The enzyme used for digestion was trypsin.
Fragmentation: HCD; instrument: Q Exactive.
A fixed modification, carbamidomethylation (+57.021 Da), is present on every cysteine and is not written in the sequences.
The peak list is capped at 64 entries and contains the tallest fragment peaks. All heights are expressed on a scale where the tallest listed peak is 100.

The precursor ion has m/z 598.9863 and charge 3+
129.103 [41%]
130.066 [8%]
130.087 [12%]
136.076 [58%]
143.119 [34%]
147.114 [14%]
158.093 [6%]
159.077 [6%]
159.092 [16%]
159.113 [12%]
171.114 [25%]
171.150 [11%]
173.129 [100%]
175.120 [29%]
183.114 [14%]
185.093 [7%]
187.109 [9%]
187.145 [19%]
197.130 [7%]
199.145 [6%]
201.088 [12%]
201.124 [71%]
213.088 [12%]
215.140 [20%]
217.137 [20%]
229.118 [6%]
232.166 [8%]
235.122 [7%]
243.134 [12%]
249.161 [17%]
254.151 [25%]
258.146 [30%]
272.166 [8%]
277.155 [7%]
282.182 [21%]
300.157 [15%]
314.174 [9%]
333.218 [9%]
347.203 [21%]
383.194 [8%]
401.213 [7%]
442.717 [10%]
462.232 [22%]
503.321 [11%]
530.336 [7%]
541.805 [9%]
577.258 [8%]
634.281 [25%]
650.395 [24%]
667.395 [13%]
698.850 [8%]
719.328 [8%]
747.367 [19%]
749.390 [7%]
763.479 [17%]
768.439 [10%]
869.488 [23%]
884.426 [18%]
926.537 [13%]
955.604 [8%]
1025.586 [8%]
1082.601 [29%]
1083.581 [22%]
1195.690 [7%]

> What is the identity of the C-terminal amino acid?
Arginine, R.

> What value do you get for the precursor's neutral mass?
It is 1793.937 Da, since (m/z − 1.00728) × 3 gives that value.

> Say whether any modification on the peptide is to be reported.
Yes, the peptide has deamidation on N13.

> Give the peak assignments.
y1	175.120
y3	347.203
y4	462.232
y5	577.258
y6	634.281
y7	747.367
y8	884.426
y8 2+	442.717
y13 2+	698.850
b2	201.124
y1-NH3	158.093
b2-H2O	183.114
b3-H2O	282.182
a2	173.129
int(VAE)	300.157
int(AEI)	314.174

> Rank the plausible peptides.
ISVVAEIAQHLGN(deam)DTAR
Conf.: almost certain

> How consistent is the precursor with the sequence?
The m/z calculates to 598.9830, so the error is +5.5 ppm.

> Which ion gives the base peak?
That's a2 at m/z 173.129, in other words the first 2 residues (IS), charge 1+, minus CO.

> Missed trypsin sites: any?
There are none.

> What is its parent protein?
ATP synthase subunit beta (atpD, Q1Q3H0, Kuenenia stuttgartiensis), residues 45 to 61.